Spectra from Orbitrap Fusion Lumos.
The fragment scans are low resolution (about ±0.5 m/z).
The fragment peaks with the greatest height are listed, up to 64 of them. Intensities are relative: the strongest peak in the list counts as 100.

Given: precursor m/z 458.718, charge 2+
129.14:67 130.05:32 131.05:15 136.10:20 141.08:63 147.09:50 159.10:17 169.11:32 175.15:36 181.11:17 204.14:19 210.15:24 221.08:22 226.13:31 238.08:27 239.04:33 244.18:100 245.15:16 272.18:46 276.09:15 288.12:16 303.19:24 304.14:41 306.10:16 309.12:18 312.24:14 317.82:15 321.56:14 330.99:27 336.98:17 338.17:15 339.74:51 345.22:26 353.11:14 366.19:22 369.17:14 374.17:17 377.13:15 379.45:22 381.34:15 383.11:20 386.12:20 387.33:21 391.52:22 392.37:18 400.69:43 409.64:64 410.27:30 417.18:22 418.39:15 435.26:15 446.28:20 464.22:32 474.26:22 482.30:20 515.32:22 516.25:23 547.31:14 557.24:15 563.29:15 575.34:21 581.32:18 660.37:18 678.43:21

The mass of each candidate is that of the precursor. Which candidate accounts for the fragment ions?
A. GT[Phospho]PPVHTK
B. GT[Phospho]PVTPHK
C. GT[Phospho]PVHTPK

GT[Phospho]PVHTPK, choice C.

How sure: 99%
Ion assignments: 129.14: y1-H2O, 141.08: b2-H3PO4, 147.09: y1, 221.08: b2-H2O, 226.13: y2-H2O, 238.08: b3-H3PO4, 239.04: b2, 244.18: y2, 339.74: y6 2+, 345.22: y3, 409.64: precursor-H3PO4 2+, 417.18: b4-H2O, 435.26: b4, 474.26: b5-H3PO4, 482.30: y4, 575.34: b6-H3PO4, 581.32: y5, 678.43: y6